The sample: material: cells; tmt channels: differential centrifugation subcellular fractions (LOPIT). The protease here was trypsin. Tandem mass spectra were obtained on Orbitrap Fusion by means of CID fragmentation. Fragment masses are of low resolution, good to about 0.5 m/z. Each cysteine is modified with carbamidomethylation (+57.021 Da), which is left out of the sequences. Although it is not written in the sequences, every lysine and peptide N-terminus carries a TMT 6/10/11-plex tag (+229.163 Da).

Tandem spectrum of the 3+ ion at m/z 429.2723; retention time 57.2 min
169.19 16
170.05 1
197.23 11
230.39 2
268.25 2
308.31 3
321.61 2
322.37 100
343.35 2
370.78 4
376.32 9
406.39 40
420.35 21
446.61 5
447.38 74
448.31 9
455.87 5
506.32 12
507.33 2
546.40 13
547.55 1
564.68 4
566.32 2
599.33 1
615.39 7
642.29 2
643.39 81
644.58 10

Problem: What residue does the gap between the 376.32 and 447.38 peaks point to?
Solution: The spacing of 71.06 matches alanine (A), whose residue mass is 71.04.

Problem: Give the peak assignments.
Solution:
m/z 322.37: y4++ or b3++
m/z 643.39: b3 or y4
m/z 447.38: y2
m/z 420.35: b5++
m/z 546.40: y3
m/z 506.32: b2
m/z 448.31: y2 iso1
m/z 376.32: y1
m/z 615.39: a3
m/z 455.87: b6++
m/z 370.78: b4++
m/z 507.33: b2 iso1
m/z 547.55: y3 iso1

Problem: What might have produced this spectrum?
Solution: IYHPVAK (secure)

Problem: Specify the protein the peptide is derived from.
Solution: Crossover junction endonuclease MUS81 (PAPYR_3849, A0ABQ8UMU9), residues 32 to 38.

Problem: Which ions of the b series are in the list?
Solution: b2, b4, b5 and b6.

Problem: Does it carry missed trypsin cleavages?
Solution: Missed cleavages: none.

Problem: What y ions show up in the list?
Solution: y1, y2 and y3.